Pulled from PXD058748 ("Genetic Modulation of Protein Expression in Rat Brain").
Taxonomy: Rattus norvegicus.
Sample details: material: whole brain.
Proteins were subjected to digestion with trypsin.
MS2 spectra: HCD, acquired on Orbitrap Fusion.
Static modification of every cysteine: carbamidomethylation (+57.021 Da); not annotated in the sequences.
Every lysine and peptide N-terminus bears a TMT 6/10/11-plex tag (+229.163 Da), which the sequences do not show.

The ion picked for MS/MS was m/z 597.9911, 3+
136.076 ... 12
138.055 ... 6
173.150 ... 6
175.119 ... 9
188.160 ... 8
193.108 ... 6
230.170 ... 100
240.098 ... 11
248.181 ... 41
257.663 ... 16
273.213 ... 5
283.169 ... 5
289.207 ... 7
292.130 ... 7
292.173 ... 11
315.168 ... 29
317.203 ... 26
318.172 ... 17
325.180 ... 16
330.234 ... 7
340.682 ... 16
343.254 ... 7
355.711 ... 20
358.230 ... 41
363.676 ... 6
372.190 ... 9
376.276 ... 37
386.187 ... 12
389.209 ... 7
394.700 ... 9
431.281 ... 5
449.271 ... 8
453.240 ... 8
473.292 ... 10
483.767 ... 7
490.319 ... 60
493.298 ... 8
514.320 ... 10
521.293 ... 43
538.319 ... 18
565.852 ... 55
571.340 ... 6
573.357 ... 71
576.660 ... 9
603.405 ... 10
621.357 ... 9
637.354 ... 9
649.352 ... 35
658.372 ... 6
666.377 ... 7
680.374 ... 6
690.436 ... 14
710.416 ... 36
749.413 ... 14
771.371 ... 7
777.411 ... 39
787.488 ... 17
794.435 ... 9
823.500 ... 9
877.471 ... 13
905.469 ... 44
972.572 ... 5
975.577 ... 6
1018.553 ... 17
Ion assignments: {"136.076": "Y immonium", "230.170": "intact tag", "330.234": "a1", "358.230": "b1", "376.276": "y1", "473.292": "y2-NH3", "490.319": "y2", "493.298": "a2", "521.293": "b2", "573.357": "y3-CH4SO", "576.660": "prec-CH4SO^3+", "621.357": "a3", "637.354": "y3", "649.352": "b3", "710.416": "y4-CH4SO", "749.413": "a4", "777.411": "b4", "823.500": "y5-CH4SO", "877.471": "a5", "905.469": "b5", "1018.553": "b6"}
Best match: QYQQQIHM(+15.99)NK, probability 99%
PTMs: oxidation on M8
Molecular formula: C72[13C]8H128N20[15N]2O22S
Calculated monoisotopic mass: 1790.9503 Da
Precursor mass error: +0.6 ppm
Backbone bonds with an ion: 9 of 9
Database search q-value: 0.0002
Residues whose order the peaks leave open: none